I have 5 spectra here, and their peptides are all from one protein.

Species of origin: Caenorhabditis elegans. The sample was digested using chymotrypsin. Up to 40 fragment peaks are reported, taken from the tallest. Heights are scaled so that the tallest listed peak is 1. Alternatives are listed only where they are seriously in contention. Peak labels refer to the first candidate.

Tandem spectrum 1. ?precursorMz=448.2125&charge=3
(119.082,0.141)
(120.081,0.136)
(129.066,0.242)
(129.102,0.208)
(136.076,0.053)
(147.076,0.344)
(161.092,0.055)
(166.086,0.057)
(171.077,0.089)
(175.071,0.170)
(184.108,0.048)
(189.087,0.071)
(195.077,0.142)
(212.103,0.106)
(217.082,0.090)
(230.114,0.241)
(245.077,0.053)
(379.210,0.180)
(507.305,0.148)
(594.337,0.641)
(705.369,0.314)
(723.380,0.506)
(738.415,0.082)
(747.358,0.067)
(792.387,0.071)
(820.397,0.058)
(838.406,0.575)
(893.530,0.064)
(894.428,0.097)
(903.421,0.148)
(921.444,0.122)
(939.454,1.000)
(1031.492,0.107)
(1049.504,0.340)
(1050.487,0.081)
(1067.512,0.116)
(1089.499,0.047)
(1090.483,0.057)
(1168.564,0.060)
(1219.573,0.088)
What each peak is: y(1) +F 166.086, y(3) +RG 379.210, y(4) +K 507.305, y(5) +S 594.337, y(6) +E 723.380, y(7) +D 838.406, y(8) +T 939.454, y(9) +Q 1067.512, y(10) +T 1168.564, b(2) +SS 175.071, y(6)-H2O 705.369, y(7)-H2O 820.397, y(8)-H2O 921.444, y(9)-H2O 1049.504, y(9)-NH3 1050.487, a(2) 147.076, int ST-CO 161.092, int ST-H2O 171.077, int ST 189.087, int TQ-H2O 212.103, int TD 217.082, int TQ 230.114, int DE 245.077, immonium F 120.081
Putative peptide: SSTQTDESKRGF, 0.99

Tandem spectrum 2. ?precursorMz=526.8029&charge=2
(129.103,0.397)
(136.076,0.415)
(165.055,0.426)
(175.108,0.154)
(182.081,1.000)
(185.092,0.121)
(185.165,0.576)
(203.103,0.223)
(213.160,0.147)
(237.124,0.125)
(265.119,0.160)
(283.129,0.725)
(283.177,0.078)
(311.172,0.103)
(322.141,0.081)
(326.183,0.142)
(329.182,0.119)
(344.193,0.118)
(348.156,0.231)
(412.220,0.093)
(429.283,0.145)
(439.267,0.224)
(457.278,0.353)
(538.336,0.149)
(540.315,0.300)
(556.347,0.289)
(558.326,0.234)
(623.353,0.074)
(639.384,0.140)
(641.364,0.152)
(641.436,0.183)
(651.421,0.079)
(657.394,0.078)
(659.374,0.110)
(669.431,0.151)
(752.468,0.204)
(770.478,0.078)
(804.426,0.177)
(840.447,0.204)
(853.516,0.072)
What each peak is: y(1) +Y 182.081, y(2) +T 283.129, y(8) 840.447, b(2) +LV 213.160, b(6) 556.347, b(7) +I 669.431, b(8) +T 770.478, y(2)-H2O 265.119, b(6)-H2O 538.336, b(7)-H2O 651.421, b(8)-H2O 752.468, b(9)-H2O 853.516, a(2) 185.165, a(7) 641.436, int TT-CO 175.108, int TT-H2O 185.092, int TT 203.103, int GGTI 329.182, int KGGT 344.193, immonium Y 136.076
Putative peptide: LVKGGTITTY, 0.99

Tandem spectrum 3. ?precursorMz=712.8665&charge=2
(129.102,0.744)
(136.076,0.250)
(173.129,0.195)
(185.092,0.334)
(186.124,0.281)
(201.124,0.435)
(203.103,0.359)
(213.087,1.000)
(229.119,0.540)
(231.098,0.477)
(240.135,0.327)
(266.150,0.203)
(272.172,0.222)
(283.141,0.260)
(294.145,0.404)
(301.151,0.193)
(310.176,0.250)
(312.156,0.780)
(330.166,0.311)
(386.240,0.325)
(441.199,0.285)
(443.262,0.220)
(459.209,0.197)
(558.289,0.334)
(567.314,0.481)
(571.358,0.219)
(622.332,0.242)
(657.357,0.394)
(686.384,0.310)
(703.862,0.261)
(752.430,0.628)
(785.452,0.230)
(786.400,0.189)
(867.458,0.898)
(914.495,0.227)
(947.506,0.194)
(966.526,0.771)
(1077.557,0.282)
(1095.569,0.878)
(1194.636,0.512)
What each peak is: y(2) +KY 310.176, y(4) +KE 567.314, y(6) +GK 752.430, y(7) +D 867.458, y(8) +V 966.526, y(9) +E 1095.569, y(10) +V 1194.636, b(2) +ET 231.098, b(3) +V 330.166, b(4) +E 459.209, b(10)^2 558.289, b(11)^2 +K 622.332, y(9)-H2O 1077.557, b(2)-H2O 213.087, b(3)-H2O 312.156, b(4)-H2O 441.199, a(2) 203.103, prec-H2O^2 703.862, int TV-CO 173.129, int GK 186.124, int TV 201.124, int VE 229.119, int DGK 301.151, int KKE 386.240, int GKKE 443.262, immonium Y 136.076
Putative peptide: ETVEVDGKKEKY, 0.99

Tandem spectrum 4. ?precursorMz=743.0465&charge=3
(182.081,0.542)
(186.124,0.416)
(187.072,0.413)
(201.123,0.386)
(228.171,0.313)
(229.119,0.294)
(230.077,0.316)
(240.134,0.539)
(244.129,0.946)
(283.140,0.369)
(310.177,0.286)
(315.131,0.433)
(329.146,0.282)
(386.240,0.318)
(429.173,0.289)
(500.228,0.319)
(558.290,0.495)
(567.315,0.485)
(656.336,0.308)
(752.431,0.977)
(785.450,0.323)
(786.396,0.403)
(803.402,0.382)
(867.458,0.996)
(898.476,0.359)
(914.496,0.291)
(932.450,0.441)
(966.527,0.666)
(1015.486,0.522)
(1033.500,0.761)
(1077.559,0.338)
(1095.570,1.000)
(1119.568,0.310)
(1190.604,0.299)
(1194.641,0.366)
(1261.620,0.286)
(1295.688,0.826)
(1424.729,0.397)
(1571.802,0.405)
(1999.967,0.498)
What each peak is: y(1) +Y 182.081, y(2) +K 310.177, y(4) +KE 567.315, y(6) +GK 752.431, y(7) +D 867.458, y(8) +V 966.527, y(9) +E 1095.570, y(10) +V 1194.641, y(11) +T 1295.688, y(12) +E 1424.729, y(13) +F 1571.802, y(13)^2 786.396, y(17) 1999.967, b(2) +VK 228.171, b(6) 656.336, b(7) +F 803.402, b(8) +E 932.450, b(9) +T 1033.500, y(9)-H2O 1077.559, b(9)-H2O 1015.486, int KG 186.124, int GE 187.072, int TV 201.123, int VE 229.119, int KKE 386.240, int GENQ 429.173
Putative peptide: VKGENQFETVEVDGKKEKY, 0.99

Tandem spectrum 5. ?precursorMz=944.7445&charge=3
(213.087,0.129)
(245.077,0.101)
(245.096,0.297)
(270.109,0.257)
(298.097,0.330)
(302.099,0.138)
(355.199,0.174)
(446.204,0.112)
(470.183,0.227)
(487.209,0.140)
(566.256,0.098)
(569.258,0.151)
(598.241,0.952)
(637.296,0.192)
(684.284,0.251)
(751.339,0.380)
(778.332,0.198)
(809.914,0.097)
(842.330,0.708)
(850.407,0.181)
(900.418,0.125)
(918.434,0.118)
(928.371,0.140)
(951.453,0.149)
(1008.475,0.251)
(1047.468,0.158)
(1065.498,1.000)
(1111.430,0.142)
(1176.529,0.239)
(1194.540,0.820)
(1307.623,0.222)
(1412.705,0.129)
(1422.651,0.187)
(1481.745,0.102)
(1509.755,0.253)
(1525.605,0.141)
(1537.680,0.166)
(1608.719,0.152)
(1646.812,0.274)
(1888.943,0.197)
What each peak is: y(4) 566.256, y(5) +A 637.296, y(6) +N 751.339, y(7) +V 850.407, y(8) +T 951.453, y(9) +G 1008.475, y(10) +G 1065.498, y(11) +E 1194.540, y(12) +I 1307.623, y(13) +D 1422.651, y(14) +D 1537.680, y(15) +A 1608.719, b(2) +HC(+57.02) 298.097, b(4) +TA 470.183, b(5) +Q 598.241, b(7) +PM(+15.99) 842.330, b(10) +PDG 1111.430, b(14) 1525.605, y(11)-H2O 1176.529, b(7)-CH4SO 778.332, int PD 213.087, int DE 245.077, int PM(+15.99) 245.096, int PDG 270.109, int ADD 302.099, int PDGLAD 569.258
Putative peptide: HC(+57.02)TAQPM(+15.99)PDGLADDIEGGTVNARDEF, 0.99

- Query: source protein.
  Elongation factor 2 (eef-2, P29691).

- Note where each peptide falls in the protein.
  VKGENQFETVEVDGKKEKY (89-107), ETVEVDGKKEKY (96-107), SSTQTDESKRGF (272-283), LVKGGTITTY (473-482), HCTAQPMPDGLADDIEGGTVNARDEF (597-622).

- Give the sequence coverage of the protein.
  67 of 852 residues, which is 8%.